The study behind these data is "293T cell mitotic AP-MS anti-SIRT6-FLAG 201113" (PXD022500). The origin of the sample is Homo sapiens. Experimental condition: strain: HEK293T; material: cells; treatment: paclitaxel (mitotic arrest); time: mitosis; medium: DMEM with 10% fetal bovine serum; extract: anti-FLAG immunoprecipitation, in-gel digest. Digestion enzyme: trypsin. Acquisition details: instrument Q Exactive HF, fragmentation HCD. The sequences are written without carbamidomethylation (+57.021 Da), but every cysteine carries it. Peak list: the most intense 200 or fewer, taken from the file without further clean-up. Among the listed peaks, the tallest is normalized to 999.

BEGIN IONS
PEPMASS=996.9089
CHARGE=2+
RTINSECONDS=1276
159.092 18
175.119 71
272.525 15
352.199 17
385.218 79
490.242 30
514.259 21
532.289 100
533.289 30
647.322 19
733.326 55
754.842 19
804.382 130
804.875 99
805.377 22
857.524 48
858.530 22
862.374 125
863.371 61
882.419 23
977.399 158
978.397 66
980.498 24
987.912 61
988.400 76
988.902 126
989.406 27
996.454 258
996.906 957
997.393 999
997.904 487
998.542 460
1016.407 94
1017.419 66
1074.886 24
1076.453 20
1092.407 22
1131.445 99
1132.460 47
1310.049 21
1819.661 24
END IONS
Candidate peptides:
* RLDEEEEDN(deam)EGGEWER	99%
PTMs: deamidation on N9
Molecular formula: C80H117N23O37
Share of listed intensity explained: 44%
Bond coverage: 8 of 15
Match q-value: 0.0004
From protein: Eukaryotic translation initiation factor 3 subunit C (EIF3C, Q99613)
Residues: 288-303
Organism: Homo sapiens
Stretches of unproven order: R1-D3, G11-E13, W14-E15
Peak annotations: 175.119 = y1; 490.242 = y3; 733.326 = y6; 862.374 = y7; 977.399 = y8; 1092.407 = y9; 385.218 = b3; 514.259 = b4; 1016.407 = b8; 1131.445 = b9; 1819.661 = y15-NH3; 987.912 = p-H2O²⁺; 988.400 = p-NH3²⁺; 996.906 = p²⁺; 159.092 = immonium W; 863.371 = y7 isotope; 978.397 = y8 isotope; 988.902 = p-NH3²⁺ isotope; 989.406 = p-NH3²⁺ 2nd isotope; 1017.419 = b8 isotope